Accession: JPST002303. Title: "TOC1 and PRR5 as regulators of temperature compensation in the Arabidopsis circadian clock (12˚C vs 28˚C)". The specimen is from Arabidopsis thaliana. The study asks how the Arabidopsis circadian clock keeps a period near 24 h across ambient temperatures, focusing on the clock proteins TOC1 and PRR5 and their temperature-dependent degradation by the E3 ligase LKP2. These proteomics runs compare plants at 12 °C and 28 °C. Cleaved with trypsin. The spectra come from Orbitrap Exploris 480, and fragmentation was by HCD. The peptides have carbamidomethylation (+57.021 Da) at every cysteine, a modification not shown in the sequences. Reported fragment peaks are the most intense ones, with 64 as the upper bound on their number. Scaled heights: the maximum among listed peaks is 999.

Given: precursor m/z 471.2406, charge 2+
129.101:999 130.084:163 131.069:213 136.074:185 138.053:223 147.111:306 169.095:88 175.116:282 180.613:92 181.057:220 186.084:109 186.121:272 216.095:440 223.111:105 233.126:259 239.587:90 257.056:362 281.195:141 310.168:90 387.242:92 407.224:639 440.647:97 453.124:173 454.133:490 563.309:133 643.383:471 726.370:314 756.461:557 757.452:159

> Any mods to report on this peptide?
No, nothing to report.

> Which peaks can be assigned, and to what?
y(1)-H2O at 129.101; y(3) at 407.224; b(2) at 216.095; y(6) at 726.370; y(1) at 147.111; Y immonium at 136.074; y(1)-NH3 at 130.084; y(5) at 563.309

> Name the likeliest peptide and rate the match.
1) SQYGVPYK: very strong

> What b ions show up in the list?
b2.

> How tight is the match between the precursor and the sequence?
Calculation gives m/z 471.2400, hence an error of +1.3 ppm.

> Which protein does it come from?
Pumilio homolog 1 (APUM1, Q9ZW07), residues 527 to 534; it is shared, with other genes numbering 8.